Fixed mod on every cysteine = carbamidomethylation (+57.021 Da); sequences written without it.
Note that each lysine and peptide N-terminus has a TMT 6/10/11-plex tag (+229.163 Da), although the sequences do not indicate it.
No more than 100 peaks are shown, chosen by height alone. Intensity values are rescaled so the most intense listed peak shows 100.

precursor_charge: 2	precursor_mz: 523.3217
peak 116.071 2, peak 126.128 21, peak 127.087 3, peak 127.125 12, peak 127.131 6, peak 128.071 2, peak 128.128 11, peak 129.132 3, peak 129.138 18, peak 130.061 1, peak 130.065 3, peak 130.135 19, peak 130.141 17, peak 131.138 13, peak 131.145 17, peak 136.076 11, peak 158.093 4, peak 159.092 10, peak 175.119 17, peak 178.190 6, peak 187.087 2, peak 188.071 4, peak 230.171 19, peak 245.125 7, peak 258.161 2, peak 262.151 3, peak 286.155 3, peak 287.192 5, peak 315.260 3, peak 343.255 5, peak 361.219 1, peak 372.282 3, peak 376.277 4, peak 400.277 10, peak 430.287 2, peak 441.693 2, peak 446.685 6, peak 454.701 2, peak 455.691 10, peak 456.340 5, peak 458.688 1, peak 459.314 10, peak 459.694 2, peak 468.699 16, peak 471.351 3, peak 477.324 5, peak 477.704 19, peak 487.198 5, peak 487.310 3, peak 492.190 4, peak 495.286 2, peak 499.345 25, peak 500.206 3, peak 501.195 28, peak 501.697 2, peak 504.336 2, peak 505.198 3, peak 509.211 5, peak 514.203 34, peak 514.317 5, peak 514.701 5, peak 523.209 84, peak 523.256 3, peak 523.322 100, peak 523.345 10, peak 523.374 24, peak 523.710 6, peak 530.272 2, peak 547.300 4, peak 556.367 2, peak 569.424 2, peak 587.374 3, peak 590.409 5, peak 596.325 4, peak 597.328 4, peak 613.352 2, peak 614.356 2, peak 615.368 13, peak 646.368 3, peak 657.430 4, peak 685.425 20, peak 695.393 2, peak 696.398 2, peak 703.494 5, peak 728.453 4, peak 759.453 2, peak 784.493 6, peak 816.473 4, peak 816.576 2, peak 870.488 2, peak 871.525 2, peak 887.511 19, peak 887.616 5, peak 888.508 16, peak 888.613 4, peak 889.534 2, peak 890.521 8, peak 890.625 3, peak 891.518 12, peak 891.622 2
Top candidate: GLVWVSR - very strong
Mods: only the fixed ones
Molecular formula: C46[13C]4H81N12[15N]O11
Error: +0.5 ppm
Bonds covered: 6 of 6
Neutral mass: 1044.629 Da
Order not shown by the fragments: none
Ion assignments: reporter (126.13); reporter (127.13); reporter (127.13); reporter (128.13); reporter (129.13); reporter (129.14); reporter (130.14); reporter (130.14); reporter (131.14); reporter (131.15); y1-NH3 (158.09); imm. W (159.09); y1 (175.12); cleaved tag (230.17); y2-NH3 (245.13); y2 (262.15); b1 (287.19); y3 (361.22); a2 (372.28); b2 (400.28); a3 (471.35); b3 (499.35); precursor-H2O++ (514.32); precursor++ (523.32); y4-NH3 (530.27); y4 (547.30); y5 (646.37); a4 (657.43); b4 (685.43); y6 (759.45); b5 (784.49); b6 (871.53)

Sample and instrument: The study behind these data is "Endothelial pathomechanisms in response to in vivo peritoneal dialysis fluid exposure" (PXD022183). The sample under study is from Homo sapiens. enzyme=trypsin. Fragment spectra were generated by HCD and measured on Q Exactive.